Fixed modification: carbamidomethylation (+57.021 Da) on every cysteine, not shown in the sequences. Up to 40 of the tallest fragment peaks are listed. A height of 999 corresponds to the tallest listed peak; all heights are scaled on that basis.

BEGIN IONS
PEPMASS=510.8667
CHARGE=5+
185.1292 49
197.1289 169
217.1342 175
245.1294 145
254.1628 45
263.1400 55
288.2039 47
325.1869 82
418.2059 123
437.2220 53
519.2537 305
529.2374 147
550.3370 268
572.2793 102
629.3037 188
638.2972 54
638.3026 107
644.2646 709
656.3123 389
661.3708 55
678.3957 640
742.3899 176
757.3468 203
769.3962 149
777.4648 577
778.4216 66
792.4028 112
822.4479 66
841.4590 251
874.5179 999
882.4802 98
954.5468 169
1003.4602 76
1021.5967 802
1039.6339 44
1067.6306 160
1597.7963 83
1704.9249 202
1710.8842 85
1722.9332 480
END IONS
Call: ALDEAGRDPRPYDIVLLHTGADR (0.90)
Modifications: none
Bond coverage: 7 of 22
Source protein: Kynurenine formamidase (kynB, A0ABY3YT93)
Protein's organism: Streptomyces rimosus
Annotation: y4 at 418.2059 | y5 at 519.2537 | y6 at 656.3123 | y7 at 769.3962 | y8 at 882.4802 | y15 at 1722.9332 | b2 at 185.1292 | y6-H2O at 638.3026 | y15-H2O at 1704.9249 | int(PRPYD) at 629.3037 | int(PRPYDI) at 742.3899

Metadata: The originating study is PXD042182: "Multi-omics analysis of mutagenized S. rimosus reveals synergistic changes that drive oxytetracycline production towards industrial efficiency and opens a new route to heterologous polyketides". Species of origin: Streptomyces rimosus subsp. rimosus. Recorded for this sample: material: cells. Digestion was done with trypsin. Note that the instrument was Q Exactive HF. Fragment peaks have been charge-reduced to 1+ wherever their charge could be determined.